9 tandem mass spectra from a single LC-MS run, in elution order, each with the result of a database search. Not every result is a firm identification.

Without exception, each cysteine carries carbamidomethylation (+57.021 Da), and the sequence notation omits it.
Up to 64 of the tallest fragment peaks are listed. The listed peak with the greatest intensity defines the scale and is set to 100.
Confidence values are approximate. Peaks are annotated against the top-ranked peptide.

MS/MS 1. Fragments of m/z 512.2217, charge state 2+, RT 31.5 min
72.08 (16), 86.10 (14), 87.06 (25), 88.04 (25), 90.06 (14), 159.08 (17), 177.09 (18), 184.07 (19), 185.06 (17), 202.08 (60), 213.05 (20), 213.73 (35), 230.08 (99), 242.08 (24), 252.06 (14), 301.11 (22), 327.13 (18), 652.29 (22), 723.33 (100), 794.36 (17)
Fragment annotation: nothing assigned
Sequence: unknown

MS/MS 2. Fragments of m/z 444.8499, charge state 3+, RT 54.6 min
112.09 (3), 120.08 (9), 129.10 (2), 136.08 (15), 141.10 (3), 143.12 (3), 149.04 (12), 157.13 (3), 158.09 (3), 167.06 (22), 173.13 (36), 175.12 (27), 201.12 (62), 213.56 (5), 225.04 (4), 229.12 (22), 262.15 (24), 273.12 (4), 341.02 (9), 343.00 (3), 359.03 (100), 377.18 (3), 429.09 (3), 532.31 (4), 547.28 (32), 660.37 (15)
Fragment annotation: nothing assigned
Sequence: no reliable match

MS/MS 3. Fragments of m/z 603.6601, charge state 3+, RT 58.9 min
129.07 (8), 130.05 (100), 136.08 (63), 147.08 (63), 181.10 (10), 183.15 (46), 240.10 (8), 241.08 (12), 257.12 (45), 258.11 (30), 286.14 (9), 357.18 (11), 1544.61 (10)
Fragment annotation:
129.07 y1-H2O
130.05 y1-NH3
136.08 Y immonium
147.08 y1
257.12 y2-H2O
258.11 y2-NH3
286.14 b3
357.18 b4
Sequence: IGDALHGKAPIYQAVQQ
Chance of being right: 0.60
Next best: -

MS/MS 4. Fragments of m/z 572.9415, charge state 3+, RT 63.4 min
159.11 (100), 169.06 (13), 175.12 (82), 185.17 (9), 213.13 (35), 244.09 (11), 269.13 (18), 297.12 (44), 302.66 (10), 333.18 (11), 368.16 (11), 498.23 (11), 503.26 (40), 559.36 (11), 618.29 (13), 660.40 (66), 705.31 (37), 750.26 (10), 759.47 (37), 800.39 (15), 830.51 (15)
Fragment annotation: nothing assigned
Sequence: unassigned

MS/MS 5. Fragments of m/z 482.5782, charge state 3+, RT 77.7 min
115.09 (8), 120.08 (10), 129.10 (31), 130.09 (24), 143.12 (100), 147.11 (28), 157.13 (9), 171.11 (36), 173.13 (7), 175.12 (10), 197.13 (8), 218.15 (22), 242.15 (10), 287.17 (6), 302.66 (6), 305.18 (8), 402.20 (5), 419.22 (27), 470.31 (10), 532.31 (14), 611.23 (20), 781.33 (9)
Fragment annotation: nothing assigned
Sequence: not identified

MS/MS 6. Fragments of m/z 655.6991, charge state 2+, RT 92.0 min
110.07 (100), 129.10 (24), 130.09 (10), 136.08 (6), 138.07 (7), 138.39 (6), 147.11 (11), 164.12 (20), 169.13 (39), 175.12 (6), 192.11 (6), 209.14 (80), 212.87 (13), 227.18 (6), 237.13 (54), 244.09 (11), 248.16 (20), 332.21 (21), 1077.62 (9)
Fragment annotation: nothing assigned
Sequence: none found

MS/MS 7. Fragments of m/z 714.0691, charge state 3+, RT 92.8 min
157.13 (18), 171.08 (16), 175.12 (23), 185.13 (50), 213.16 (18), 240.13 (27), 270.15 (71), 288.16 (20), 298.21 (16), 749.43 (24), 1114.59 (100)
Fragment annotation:
157.13 internal LA-CO
171.08 b2-H2O
175.12 y1
185.13 internal LA
213.16 internal VL
270.15 b3-H2O
288.16 b3
298.21 internal LAL
749.43 y6
1114.59 y9
Sequence: TSVLALLAEKPMHGYQIIR
Chance of being right: 0.60
Next best: -

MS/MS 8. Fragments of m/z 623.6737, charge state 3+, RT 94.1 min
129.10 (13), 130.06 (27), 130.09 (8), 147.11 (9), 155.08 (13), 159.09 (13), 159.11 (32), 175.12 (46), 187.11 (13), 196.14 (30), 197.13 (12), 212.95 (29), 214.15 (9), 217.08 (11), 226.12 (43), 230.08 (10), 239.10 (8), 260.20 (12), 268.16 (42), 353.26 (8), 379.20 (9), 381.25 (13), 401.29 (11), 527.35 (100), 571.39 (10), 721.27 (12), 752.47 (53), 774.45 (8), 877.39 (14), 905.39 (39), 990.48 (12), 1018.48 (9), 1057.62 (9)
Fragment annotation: nothing assigned
Sequence: no peptide assigned

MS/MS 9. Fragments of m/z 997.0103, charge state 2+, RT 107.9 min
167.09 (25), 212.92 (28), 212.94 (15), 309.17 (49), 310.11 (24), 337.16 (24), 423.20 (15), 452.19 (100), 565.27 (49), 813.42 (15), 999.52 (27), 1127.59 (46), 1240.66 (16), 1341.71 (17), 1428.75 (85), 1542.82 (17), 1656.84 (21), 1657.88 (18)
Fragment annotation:
309.17 a4
310.11 internal GHD
337.16 b4
423.20 internal GHDI
452.19 b5
565.27 b6
813.42 y7
999.52 y9
1127.59 y10
1240.66 y11
1341.71 y12
1428.75 y13
1656.84 y15
Sequence: AAGHDISTLQSVASFFVSR
Chance of being right: 0.90
Next best: -
Intensity explained: 83% | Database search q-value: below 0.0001 | Order not fixed by the main ion series: A1-H4, S11-V12, A13-R19

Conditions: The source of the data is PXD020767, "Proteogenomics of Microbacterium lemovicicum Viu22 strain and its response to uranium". Sample origin: Microbacterium sp. LEw-1055. The sample: strain: Viu22. Digest: trypsin. What were the spectra measured on? Q Exactive HF.